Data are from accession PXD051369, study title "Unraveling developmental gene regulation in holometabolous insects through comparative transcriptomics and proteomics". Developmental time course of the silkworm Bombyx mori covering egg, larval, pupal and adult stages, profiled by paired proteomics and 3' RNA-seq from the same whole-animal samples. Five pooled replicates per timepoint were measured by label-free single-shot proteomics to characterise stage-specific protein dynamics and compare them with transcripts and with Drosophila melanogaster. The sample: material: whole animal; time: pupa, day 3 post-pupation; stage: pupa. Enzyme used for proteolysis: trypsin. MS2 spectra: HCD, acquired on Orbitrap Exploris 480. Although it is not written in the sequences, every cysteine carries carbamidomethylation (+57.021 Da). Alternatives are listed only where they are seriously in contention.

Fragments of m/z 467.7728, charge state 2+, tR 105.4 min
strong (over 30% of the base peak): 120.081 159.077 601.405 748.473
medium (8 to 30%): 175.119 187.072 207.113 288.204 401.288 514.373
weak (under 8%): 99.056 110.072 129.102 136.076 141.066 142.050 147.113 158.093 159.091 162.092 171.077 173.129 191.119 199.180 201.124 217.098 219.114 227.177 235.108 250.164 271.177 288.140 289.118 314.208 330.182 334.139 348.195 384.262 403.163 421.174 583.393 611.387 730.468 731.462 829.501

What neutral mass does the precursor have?
It is 933.531 Da, since (m/z − 1.00728) × 2 gives that value.

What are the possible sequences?
DAFSLLLR
Confidence: very high, 99%

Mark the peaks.
120.081  Imm-F
158.093  y1-17
159.077  a2
173.129  int. SL-28
175.119  y1
187.072  b2
191.119  int. AF-28
199.180  int. LL-28
201.124  int. SL
207.113  int. FS-28
217.098  int. FS-18
219.114  int. AF
227.177  int. LL
235.108  int. FS
271.177  y2-17
288.204  y2
314.208  int. SLL
330.182  int. FSL-18
334.139  b3
348.195  int. FSL
384.262  y3-17
401.288  y3
403.163  b4-18
421.174  b4
514.373  y4
583.393  y5-18
601.405  y5
730.468  y6-18
748.473  y6